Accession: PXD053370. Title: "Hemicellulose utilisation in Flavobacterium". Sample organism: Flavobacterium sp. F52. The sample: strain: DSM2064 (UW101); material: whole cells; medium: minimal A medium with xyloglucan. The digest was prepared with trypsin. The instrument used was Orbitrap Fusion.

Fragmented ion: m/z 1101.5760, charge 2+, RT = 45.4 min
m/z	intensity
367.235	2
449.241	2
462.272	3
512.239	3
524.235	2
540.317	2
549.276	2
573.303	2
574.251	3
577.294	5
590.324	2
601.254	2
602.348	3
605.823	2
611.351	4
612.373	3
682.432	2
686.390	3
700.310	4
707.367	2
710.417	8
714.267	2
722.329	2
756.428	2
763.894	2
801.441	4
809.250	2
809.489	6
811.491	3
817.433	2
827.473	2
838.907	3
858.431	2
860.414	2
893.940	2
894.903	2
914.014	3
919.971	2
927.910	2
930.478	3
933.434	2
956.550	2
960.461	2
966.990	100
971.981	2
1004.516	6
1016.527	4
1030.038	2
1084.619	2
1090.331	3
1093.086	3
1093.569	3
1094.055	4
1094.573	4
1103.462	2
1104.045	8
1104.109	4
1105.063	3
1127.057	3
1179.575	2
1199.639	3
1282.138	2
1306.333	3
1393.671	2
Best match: LGVPPFVVFQDPSIEDMALK (toss-up, 50%); alternatively LGVPPFVVFQDPSLEDMALK (toss-up, 50%)
The I/L forms fit the peaks equally well.
Precursor neutral mass: 2201.137 Da
Peak assignments (first sequence): 367.235 -> b4, 462.272 -> y4, 540.317 -> internal PPFVV, 577.294 -> y5, 611.351 -> b6, 710.417 -> b7, 809.489 -> b8, 956.550 -> b9, 966.990 -> y17^2, 1016.527 -> y18^2, 1084.619 -> b10, 1093.086 -> p-17^2, 1199.639 -> b11, 1393.671 -> y12